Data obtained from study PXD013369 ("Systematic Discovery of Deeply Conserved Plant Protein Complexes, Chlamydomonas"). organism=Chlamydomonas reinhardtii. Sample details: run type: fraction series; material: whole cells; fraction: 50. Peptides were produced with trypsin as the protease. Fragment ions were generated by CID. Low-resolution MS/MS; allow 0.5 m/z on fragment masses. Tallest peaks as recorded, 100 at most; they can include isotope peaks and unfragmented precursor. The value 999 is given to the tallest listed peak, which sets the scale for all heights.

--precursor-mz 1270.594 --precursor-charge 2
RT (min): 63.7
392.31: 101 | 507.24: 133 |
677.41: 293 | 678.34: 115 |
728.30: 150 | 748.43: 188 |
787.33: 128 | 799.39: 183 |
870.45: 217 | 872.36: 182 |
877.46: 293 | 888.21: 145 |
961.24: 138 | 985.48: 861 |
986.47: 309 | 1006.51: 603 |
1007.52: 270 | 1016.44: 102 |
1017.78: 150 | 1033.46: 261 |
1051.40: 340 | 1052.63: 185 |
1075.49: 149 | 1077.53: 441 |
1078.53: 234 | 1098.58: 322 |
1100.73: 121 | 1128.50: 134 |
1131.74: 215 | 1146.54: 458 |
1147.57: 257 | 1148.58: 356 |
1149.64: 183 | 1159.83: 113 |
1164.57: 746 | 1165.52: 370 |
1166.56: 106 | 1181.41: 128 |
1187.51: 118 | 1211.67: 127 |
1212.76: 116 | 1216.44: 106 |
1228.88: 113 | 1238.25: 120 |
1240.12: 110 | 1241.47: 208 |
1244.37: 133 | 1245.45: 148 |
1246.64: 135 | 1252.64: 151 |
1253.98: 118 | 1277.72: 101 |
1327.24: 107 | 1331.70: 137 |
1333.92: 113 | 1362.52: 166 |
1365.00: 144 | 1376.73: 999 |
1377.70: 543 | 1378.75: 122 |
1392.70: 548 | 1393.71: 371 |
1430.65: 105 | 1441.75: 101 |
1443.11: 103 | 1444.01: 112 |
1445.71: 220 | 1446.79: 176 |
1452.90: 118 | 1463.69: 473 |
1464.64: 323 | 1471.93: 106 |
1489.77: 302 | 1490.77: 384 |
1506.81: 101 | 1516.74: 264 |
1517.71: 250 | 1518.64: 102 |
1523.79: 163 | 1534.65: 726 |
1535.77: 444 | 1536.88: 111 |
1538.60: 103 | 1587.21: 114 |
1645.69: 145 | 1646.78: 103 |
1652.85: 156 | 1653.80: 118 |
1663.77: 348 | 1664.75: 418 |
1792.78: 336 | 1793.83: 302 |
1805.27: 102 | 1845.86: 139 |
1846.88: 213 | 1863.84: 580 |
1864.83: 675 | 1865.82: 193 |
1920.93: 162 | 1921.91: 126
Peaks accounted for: [(1376.73, "y13"), (1164.57, "b10"), (1534.65, "b14"), (1864.83, "b17 isotope"), (1006.51, "y9"), (1863.84, "b17"), (1392.70, "b12"), (1377.70, "y13 isotope"), (1463.69, "b13"), (1146.54, "b10-H2O"), (1535.77, "b14 isotope"), (1077.53, "y10"), (1664.75, "b15 isotope"), (1393.71, "b12 isotope"), (1165.52, "b10 isotope"), (1148.58, "y11"), (1663.77, "b15"), (1051.40, "b9"), (1792.78, "b16"), (1464.64, "b13 isotope"), (1793.83, "b16 isotope"), (1489.77, "y14"), (677.41, "y6"), (877.46, "y8"), (1007.52, "y9 isotope"), (1516.74, "b14-H2O"), (1033.46, "b9-H2O"), (1147.57, "b10-H2O isotope"), (1517.71, "b14-H2O isotope"), (1078.53, "y10 isotope"), (1445.71, "b13-H2O"), (870.45, "b8-H2O"), (748.43, "y7"), (1149.64, "y11 isotope"), (1446.79, "b13-H2O isotope"), (1920.93, "b18"), (1652.85, "y15"), (1645.69, "b15-H2O"), (1845.86, "b17-H2O"), (507.24, "y4"), (787.33, "b7"), (1653.80, "y15 isotope"), (678.34, "y6 isotope"), (1646.78, "b15-H2O isotope"), (392.31, "y3"), (1277.72, "b11")]
Match: TIEC(cam)PADTYILDAAEEAGLDLPY (prob. 99%)
Chemical formula: C112H170N24O41S | Calculated mass: 2539.1676 Da | From protein: Ferredoxin, chloroplastic (PETF, P07839) | Residues: 45-67 | Taxon: Chlamydomonas reinhardtii | Neutral mass: 2539.173 Da | Peptide ends: one end was not made by the enzyme | Order not shown by the fragments: T1-D7, L21-Y23